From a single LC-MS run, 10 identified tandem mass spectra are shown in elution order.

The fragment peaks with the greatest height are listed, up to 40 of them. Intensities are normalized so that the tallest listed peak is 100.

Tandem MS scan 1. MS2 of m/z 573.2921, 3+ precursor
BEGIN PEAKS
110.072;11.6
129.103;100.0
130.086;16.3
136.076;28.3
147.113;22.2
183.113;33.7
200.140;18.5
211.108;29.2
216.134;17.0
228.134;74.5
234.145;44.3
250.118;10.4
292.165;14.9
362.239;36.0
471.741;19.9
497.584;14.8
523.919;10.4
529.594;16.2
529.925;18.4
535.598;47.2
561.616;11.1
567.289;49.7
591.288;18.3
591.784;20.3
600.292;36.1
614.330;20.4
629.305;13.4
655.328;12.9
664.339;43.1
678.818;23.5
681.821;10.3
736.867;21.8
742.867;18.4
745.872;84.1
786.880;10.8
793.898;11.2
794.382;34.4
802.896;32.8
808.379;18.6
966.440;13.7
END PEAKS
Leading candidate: LNYKQEGRDHDKSK (prob. 99%)
Taxon: Homo sapiens | Measured neutral mass: 1716.854 Da
Fragment ions: 147.113 y(1), 234.145 y(2), 362.239 y(3), 614.330 y(5), 471.741 y(8)^2, 600.292 y(10)^2, 664.339 y(11)^2, 745.872 y(12)^2, 497.584 y(12)^3, 802.896 y(13)^2, 535.598 y(13)^3, 228.134 b(2), 678.818 b(11)^2, 742.867 b(12)^2, 129.103 y(1)-H2O, 130.086 y(1)-NH3, 216.134 y(2)-H2O, 591.288 y(10)-H2O^2, 591.784 y(10)-NH3^2, 655.328 y(11)-H2O^2, 736.867 y(12)-H2O^2, 794.382 y(13)-NH3^2, 211.108 b(2)-NH3, 200.140 a(2), 567.289 precursor-H2O^3, 292.165 internal YK, 110.072 immonium H, 136.076 immonium Y

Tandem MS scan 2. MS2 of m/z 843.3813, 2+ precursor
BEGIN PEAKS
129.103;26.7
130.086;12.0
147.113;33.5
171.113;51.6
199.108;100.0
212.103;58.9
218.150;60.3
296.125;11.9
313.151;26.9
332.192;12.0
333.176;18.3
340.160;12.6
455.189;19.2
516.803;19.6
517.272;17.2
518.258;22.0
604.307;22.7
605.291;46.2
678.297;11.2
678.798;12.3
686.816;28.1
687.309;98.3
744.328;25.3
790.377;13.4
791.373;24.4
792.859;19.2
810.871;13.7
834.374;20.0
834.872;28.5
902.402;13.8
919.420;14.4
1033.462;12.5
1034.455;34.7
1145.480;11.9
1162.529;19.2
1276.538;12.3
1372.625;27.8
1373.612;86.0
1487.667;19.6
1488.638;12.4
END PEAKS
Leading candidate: TPNPNQDQWSGQN(+0.98)AK (prob. 85%); else TPNPNQDQWSGQ(+0.98)NAK (prob. 15%)
Taxon: Homo sapiens | Measured neutral mass: 1684.748 Da
Fragment ions (best match): 147.113 y(1), 218.150 y(2), 333.176 y(3), 518.258 y(5), 605.291 y(6), 791.373 y(7), 919.420 y(8), 1034.455 y(9), 1162.529 y(10), 1373.612 y(12), 687.309 y(12)^2, 1487.667 y(13), 744.328 y(13)^2, 792.859 y(14)^2, 199.108 b(2), 313.151 b(3), 129.103 y(1)-H2O, 130.086 y(1)-NH3, 902.402 y(8)-NH3, 1145.480 y(10)-NH3, 678.297 y(12)-H2O^2, 678.798 y(12)-NH3^2, 296.125 b(3)-NH3, 171.113 a(2), 834.374 precursor-H2O^2, 834.872 precursor-NH3^2, 212.103 internal PN, 340.160 internal PNQ, 455.189 internal PNQD

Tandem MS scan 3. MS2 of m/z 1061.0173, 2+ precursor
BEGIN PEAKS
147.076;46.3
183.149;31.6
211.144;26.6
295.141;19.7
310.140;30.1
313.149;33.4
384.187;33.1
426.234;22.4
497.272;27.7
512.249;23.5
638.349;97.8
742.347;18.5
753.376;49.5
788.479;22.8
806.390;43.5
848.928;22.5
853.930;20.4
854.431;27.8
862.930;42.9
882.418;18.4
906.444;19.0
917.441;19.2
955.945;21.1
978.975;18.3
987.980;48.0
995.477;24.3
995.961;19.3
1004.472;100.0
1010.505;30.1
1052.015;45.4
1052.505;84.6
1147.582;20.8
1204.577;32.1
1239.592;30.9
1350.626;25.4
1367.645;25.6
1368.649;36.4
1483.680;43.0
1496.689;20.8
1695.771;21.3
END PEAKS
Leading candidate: IPSQAQEYGHKEN(+0.98)KISYQ (prob. 99%)
Taxon: Homo sapiens | Measured neutral mass: 2120.020 Da
Fragment ions: 147.076 y(1), 310.140 y(2), 638.349 y(5), 753.376 y(6), 882.418 y(7), 1010.505 y(8), 1147.582 y(9), 1204.577 y(10), 1367.645 y(11), 1496.689 y(12), 1695.771 y(14), 955.945 y(16)^2, 1004.472 y(17)^2, 211.144 b(2), 426.234 b(4), 497.272 b(5), 917.441 b(8), 1239.592 b(11), 1368.649 b(12), 1483.680 b(13), 742.347 b(13)^2, 806.390 b(14)^2, 862.930 b(15)^2, 906.444 b(16)^2, 987.980 b(17)^2, 995.477 y(17)-H2O^2, 995.961 y(17)-NH3^2, 1350.626 b(12)-H2O, 853.930 b(15)-H2O^2, 978.975 b(17)-H2O^2, 183.149 a(2), 1052.015 precursor-H2O^2, 1052.505 precursor-NH3^2, 295.141 internal PSQ-H2O, 313.149 internal PSQ, 384.187 internal PSQA, 512.249 internal PSQAQ, 854.431 b(15)-H2O^2 iso1

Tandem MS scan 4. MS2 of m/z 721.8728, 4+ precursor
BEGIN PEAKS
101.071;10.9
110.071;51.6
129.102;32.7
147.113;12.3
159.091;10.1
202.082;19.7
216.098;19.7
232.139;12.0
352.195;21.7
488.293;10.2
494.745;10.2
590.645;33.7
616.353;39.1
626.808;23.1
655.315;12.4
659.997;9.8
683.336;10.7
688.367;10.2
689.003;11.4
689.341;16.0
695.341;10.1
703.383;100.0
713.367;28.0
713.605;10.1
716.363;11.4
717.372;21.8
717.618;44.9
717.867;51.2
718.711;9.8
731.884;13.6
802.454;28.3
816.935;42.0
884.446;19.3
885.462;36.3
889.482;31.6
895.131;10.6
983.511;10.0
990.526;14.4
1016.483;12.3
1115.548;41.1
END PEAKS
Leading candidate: SNTEERLWVHGLSKEQTSVSGAQKGR (prob. 99%)
Taxon: Homo sapiens | Measured neutral mass: 2883.462 Da
Fragment ions: 232.139 y(2), 488.293 y(4), 616.353 y(6), 703.383 y(7), 352.195 y(7)^2, 802.454 y(8), 889.482 y(9), 990.526 y(10), 688.367 y(13)^2, 731.884 y(14)^2, 816.935 y(16)^2, 885.462 y(17)^2, 590.645 y(17)^3, 895.131 y(24)^3, 202.082 b(2), 1016.483 b(8), 1115.548 b(9), 626.808 b(10)^2, 655.315 b(11)^2, 717.372 precursor-H2O^4, 717.618 precursor-NH3^4, 216.098 internal NT, 101.071 immonium Q, 110.071 immonium H, 159.091 immonium W, 717.867 precursor-NH3^4 iso1

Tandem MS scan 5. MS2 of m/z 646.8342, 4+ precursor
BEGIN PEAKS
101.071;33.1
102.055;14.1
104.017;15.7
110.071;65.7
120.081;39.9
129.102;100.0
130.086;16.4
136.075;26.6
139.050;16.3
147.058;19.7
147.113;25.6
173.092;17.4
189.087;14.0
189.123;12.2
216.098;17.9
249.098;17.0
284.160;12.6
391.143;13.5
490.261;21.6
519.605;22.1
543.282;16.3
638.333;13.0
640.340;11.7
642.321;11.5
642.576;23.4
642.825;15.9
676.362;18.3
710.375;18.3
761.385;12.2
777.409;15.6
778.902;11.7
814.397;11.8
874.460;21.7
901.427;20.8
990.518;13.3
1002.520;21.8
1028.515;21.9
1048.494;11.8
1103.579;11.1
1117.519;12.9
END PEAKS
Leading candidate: NTEERLWVHGLSKEQTSVSGAQK (prob. 90%)
Taxon: Homo sapiens | Measured neutral mass: 2583.308 Da
Fragment ions: 147.113 y(1), 490.261 y(5), 676.362 y(7), 777.409 y(8), 710.375 y(14)^2, 778.902 y(15)^2, 519.605 y(15)^3, 216.098 b(2), 1028.515 b(8), 129.102 y(1)-H2O, 130.086 y(1)-NH3, 642.576 precursor-NH3^4, 101.071 immonium Q, 102.055 immonium E, 110.071 immonium H, 642.825 precursor-NH3^4 iso1

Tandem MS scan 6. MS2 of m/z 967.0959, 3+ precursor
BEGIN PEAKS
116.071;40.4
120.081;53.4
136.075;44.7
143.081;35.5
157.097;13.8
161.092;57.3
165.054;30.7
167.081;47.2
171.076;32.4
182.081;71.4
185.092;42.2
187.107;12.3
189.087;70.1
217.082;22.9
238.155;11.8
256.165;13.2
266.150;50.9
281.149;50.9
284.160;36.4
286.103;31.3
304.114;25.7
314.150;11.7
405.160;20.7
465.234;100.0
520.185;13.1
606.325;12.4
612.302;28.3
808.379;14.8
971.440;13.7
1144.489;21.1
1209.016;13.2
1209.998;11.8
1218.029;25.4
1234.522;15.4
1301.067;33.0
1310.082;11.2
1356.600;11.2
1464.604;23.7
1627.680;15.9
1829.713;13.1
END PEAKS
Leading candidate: STDTDEDNVTRTEYSDKTTQFPSVY (prob. 99%)
Taxon: Homo sapiens | Measured neutral mass: 2898.266 Da
Fragment ions: 182.081 y(1), 281.149 y(2), 465.234 y(4), 612.302 y(5), 189.087 b(2), 304.114 b(3), 405.160 b(4), 520.185 b(5), 1234.522 b(11), 1464.604 b(13), 1627.680 b(14), 1829.713 b(16), 1144.489 b(20)^2, 1218.029 b(21)^2, 1310.082 b(23)^2, 171.076 b(2)-H2O, 286.103 b(3)-H2O, 1209.016 b(21)-H2O^2, 1301.067 b(23)-H2O^2, 161.092 a(2), 157.097 internal PS-CO, 167.081 internal PS-H2O, 185.092 internal PS, 187.107 internal SV, 217.082 internal TD, 266.150 internal PSV-H2O, 284.160 internal PSV, 120.081 immonium F, 136.075 immonium Y

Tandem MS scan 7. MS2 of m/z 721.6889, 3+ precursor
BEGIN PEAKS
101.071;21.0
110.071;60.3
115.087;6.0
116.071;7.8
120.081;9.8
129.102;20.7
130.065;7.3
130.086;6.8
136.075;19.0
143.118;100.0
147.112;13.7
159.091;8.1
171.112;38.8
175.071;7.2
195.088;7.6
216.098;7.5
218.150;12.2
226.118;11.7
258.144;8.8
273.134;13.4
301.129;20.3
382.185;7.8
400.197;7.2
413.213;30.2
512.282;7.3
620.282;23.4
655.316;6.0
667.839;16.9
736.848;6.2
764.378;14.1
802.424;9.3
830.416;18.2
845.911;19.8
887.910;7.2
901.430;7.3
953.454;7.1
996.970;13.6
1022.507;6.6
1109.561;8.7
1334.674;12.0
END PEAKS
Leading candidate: GISSQYSNTEERLWVHGLS (prob. 90%)
Taxon: Homo sapiens | Measured neutral mass: 2162.045 Da
Fragment ions: 413.213 y(4), 512.282 y(5), 764.378 y(13)^2, 845.911 y(14)^2, 953.454 y(16)^2, 996.970 y(17)^2, 171.112 b(2), 258.144 b(3), 901.430 y(15)-NH3^2, 143.118 a(2), 175.071 internal SS, 195.088 internal HG, 216.098 internal SQ, 101.071 immonium Q, 110.071 immonium H, 136.075 immonium Y, 159.091 immonium W

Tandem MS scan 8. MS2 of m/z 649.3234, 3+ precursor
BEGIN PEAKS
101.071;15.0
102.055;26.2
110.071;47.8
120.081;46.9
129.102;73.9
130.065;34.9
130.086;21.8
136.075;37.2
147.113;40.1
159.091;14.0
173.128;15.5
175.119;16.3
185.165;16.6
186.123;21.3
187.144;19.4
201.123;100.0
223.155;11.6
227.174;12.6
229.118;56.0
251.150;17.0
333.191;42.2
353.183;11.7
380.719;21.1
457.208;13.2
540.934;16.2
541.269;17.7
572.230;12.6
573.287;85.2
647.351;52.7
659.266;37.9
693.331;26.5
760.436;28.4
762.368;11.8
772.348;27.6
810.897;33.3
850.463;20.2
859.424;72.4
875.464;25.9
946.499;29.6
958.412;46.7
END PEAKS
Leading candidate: VEPPFDDSIADIGKEWK (prob. 99%)
Taxon: Homo sapiens | Measured neutral mass: 1944.948 Da
Fragment ions: 147.113 y(1), 333.191 y(2), 647.351 y(5), 760.436 y(6), 380.719 y(6)^2, 875.464 y(7), 946.499 y(8), 762.368 y(13)^2, 810.897 y(14)^2, 540.934 y(14)^3, 859.424 y(15)^2, 573.287 y(15)^3, 229.118 b(2), 129.102 y(1)-H2O, 130.086 y(1)-NH3, 201.123 a(2), 186.123 internal GK, 457.208 internal PPFD, 572.230 internal PPFDD, 659.266 internal PPFDDS, 102.055 immonium E, 120.081 immonium F, 159.091 immonium W, 541.269 y(14)^3 iso1

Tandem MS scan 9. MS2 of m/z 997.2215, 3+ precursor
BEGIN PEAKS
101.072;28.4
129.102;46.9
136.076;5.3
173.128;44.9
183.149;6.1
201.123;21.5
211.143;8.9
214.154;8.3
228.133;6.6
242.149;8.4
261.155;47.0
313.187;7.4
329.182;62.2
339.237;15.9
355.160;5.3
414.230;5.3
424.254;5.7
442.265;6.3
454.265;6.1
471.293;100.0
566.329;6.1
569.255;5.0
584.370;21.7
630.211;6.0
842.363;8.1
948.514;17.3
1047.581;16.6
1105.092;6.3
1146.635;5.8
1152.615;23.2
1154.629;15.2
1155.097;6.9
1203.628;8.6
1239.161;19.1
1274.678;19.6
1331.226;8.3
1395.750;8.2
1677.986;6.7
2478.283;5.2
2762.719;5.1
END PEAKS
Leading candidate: TVQIAAVVDVIRELGIC(+57.02)PDDAAVIPIKN (prob. 90%)
Taxon: Homo sapiens | Measured neutral mass: 2988.643 Da
Fragment ions: 261.155 y(2), 471.293 y(4), 584.370 y(5), 1152.615 y(11), 1239.161 y(23)^2, 1274.678 y(24)^2, 1331.226 y(25)^2, 201.123 b(2), 329.182 b(3), 442.265 b(4), 1677.986 b(16), 1203.628 b(23)^2, 454.265 y(4)-NH3, 424.254 b(4)-H2O, 566.329 b(6)-H2O, 173.128 a(2), 183.149 internal IP-CO, 211.143 internal IP, 214.154 internal QI-CO, 228.133 internal VQ, 242.149 internal QI, 313.187 internal QIA, 339.237 internal PIK, 569.255 internal PDDAAV, 101.072 immonium Q

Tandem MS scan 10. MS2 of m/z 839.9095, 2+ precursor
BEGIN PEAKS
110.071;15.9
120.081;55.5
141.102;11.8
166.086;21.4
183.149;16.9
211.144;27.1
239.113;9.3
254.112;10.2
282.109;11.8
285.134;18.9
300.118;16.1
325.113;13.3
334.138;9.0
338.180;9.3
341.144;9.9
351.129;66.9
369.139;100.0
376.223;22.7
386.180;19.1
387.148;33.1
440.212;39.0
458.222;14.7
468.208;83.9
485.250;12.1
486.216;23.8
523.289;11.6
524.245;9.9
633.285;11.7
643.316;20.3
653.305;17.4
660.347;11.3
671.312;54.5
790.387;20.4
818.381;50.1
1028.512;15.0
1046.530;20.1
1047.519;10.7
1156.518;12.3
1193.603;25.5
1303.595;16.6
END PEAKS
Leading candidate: (-17.03)-QSTSVFGEVTHFPLF (prob. 99%)
Taxon: Homo sapiens | Measured neutral mass: 1677.804 Da
Fragment ions: 166.086 y(1), 376.223 y(3), 523.289 y(4), 660.347 y(5), 1046.530 y(9), 1193.603 y(10), 300.118 b(3), 387.148 b(4), 486.216 b(5), 633.285 b(6), 1156.518 b(11), 1303.595 b(12), 1028.512 y(9)-H2O, 282.109 b(3)-H2O, 369.139 b(4)-H2O, 468.208 b(5)-H2O, 458.222 a(5), 183.149 internal PL-CO, 211.144 internal PL, 239.113 internal TH, 285.134 internal HF, 334.138 internal FGE, 338.180 internal VTH, 386.180 internal THF, 485.250 internal VTHF, 110.071 immonium H, 120.081 immonium F

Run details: Sample organism: Homo sapiens. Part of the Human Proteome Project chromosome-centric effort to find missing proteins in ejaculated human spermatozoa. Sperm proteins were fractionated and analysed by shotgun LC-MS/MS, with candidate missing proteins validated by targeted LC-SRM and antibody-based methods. Experimental condition: material: ejaculated spermatozoa. Fragment ions were generated by HCD.